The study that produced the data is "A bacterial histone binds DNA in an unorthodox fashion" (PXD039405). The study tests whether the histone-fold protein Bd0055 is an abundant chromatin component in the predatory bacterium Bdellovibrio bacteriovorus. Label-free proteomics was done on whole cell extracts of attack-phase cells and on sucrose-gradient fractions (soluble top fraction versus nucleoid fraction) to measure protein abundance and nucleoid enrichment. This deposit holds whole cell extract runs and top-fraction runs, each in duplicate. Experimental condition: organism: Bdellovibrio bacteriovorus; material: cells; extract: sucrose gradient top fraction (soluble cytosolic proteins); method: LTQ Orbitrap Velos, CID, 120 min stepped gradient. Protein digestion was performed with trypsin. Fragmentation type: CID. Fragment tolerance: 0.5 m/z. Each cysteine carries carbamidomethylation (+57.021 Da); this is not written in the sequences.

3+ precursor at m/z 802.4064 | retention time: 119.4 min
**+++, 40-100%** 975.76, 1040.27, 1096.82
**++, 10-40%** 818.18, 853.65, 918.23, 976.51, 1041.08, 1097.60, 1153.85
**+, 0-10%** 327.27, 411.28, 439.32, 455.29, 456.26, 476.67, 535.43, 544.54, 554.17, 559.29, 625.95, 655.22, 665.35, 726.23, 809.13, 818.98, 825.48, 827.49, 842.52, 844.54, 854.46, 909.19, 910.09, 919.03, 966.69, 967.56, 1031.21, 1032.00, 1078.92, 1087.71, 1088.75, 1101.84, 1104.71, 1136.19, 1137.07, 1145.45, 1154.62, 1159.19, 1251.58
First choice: VNLEDEAASIIYQDREINGQK (prob. 99%)
PTMs: none; Elemental formula: C102H165N29O38; Calculated mass: 2404.1870 Da; Error: +4.3 ppm; Matched intensity: 75%; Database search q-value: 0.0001; Organism: Bdellovibrio bacteriovorus; Observed mass: 2404.197 Da; Residues whose order the peaks leave open: A8-I11, Y12-D14, R15-K21
Explained peaks: b(3) (327.27), y(10)^2 (625.95), y(14)^2 (818.18), y(7)-17 (827.49), y(7) (844.54), y(15)^2 (853.65), y(16)-18^2 (909.19), y(16)^2 (918.23), y(17)-18^2 (966.69), y(17)^2 (975.76), y(18)-18^2 (1031.21), y(18)^2 (1040.27), y(19)^2 (1096.82), y(20)^2 (1153.85)